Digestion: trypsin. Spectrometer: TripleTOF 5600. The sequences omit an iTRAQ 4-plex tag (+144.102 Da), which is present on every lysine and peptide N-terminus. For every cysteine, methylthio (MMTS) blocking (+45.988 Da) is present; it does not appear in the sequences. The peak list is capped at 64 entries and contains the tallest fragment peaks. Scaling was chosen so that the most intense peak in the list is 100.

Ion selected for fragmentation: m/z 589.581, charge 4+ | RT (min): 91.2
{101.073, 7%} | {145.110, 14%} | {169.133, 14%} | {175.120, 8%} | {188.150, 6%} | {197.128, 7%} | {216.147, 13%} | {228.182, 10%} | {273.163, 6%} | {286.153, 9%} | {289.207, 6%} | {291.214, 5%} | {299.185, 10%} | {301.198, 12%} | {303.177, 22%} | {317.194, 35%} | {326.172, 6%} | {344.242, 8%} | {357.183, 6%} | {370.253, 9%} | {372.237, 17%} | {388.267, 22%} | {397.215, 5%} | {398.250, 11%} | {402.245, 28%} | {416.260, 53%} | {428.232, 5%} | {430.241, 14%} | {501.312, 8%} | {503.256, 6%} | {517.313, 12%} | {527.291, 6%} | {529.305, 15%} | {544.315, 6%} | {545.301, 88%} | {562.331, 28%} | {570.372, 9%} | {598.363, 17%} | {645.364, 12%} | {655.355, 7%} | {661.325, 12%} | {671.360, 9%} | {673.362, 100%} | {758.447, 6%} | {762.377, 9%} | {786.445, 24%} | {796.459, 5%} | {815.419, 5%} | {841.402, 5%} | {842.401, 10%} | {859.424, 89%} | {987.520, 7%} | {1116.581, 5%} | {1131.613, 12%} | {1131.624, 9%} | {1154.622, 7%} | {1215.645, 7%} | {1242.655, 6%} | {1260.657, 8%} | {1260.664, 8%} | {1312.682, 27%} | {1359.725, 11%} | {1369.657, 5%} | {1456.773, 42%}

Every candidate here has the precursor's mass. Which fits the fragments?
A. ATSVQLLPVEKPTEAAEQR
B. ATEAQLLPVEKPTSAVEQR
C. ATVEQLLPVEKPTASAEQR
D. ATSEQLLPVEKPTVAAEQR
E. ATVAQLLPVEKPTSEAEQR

Option C.

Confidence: near certain
Peak labels: cleaved tag 145.110, int PV-CO 169.133, y_1+ 175.120, a_1+ 188.150, int PV 197.128, b_1+ 216.147, y_2-NH3+ 286.153, b_2-H2O+ 299.185, y_2+ 303.177, b_2+ 317.194, int PVE 326.172, a_3+ 388.267, b_3-H2O+ 398.250, int EK 402.245, b_3+ 416.260, int VEK 501.312, y_4+ 503.256, b_4-H2O+ 527.291, b_4+ 545.301, int PVEK 598.363, a_5+ 645.364, b_5-H2O+ 655.355, y_6+ 661.325, y_11-H2O++ 671.360, b_5+ 673.362, a_6+ 758.447, y_7+ 762.377, b_6+ 786.445, y_8-H2O+ 841.402, y_8-NH3+ 842.401, y_8+ 859.424, y_9+ 1131.624, y_10-H2O+ 1242.655, y_10+ 1260.664, y_11+ 1359.725, y_12+ 1456.773